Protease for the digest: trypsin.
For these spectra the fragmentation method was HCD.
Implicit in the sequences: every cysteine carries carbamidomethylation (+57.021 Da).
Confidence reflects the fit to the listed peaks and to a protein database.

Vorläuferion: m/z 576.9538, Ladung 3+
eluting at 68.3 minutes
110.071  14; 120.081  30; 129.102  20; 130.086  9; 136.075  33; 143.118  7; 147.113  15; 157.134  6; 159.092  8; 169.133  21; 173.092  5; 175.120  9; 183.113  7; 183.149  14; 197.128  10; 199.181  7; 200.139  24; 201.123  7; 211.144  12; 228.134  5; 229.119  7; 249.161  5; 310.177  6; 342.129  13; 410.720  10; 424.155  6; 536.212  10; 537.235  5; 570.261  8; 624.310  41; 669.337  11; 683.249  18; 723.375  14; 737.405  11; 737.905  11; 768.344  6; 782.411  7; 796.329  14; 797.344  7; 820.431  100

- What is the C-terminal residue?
  Arginine [R].

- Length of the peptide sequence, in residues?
  15 amino acid residues.

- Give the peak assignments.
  {"120.081": "imm F", "169.133": "int. PV-CO", "175.120": "y1", "183.149": "int. LP-CO", "197.128": "int. PV", "211.144": "int. LP", "228.134": "int. VGA", "410.720": "y8++", "424.155": "int. EFM[+15.9949]", "536.212": "b4", "537.235": "int. EFM[+15.9949]I", "624.310": "y6", "683.249": "b5", "723.375": "y7", "768.344": "a6", "796.329": "b6", "820.431": "y8"}

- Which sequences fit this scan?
  MQEFM[+15.9949]ILPVGASSFR
ID confidence: 85%
Other possibilities: M[+15.9949]QEFMILPVGASSFR (10%)

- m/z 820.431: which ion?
  m/z 820.431 represents y8, namely the last 8 residues (PVGASSFR), charge 1+.